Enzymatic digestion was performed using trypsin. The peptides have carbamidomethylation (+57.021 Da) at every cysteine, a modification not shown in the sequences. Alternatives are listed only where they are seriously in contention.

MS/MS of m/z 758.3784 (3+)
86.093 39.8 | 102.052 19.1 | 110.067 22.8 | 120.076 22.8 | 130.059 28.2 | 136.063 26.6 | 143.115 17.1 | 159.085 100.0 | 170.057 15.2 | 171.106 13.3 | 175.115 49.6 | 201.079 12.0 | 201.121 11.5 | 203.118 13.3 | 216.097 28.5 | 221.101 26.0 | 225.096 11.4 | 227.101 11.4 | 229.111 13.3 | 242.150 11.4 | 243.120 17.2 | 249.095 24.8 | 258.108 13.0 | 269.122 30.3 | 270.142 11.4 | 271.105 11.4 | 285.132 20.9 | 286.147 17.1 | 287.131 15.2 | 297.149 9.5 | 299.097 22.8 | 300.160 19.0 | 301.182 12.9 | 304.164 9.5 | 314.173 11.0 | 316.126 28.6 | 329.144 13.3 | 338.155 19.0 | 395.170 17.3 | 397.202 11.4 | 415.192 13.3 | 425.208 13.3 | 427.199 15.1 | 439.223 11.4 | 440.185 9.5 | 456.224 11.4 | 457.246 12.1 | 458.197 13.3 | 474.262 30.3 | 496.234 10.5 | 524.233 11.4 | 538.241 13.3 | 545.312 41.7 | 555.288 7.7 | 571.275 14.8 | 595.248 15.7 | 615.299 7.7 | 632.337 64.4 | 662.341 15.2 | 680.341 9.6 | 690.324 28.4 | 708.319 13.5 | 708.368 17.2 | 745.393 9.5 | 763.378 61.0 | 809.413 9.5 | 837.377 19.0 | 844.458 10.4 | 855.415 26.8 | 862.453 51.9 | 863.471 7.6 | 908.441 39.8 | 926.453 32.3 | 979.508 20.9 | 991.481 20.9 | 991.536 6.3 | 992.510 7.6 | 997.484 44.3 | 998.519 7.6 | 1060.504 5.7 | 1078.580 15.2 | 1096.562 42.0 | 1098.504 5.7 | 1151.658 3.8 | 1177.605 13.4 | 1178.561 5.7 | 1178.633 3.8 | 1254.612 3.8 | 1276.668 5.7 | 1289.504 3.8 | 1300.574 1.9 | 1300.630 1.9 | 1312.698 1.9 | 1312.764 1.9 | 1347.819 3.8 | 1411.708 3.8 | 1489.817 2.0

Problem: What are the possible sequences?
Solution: EALEQHFAAVWEVMSAGIER
Chance of being right: 99%
Lower-ranked matches: -

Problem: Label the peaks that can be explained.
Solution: 175.12 = y1; 304.16 = y2; 474.26 = y4; 545.31 = y5; 632.34 = y6; 763.38 = y7; 862.45 = y8; 991.48 = y9; 496.23 = y9^2; 1177.61 = y10; 1276.67 = y11; 201.08 = b2; 314.17 = b3; 571.28 = b5; 708.32 = b6; 855.42 = b7; 926.45 = b8; 997.48 = b9; 1096.56 = b10; 1411.71 = b12; 286.15 = y2-18; 287.13 = y2-17; 457.25 = y4-17; 615.30 = y6-17; 745.39 = y7-18; 844.46 = y8-18; 425.21 = b4-18; 690.32 = b6-18; 837.38 = b7-18; 908.44 = b8-18; 979.51 = b9-18; 1078.58 = b10-18; 102.05 = a1; 680.34 = a6; 216.10 = int SAG; 242.15 = int AAV; 258.11 = int EQ; 285.13 = int HF; 300.16 = int GIE; 316.13 = int WE; 395.17 = int EQH

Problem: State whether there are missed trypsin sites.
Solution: Zero.

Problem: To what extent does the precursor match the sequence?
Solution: Calculated m/z 758.3722 implies an error of +8.2 ppm.

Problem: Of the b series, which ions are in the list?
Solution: b2, b3, b5, b6, b7, b8, b9, b10 and b12.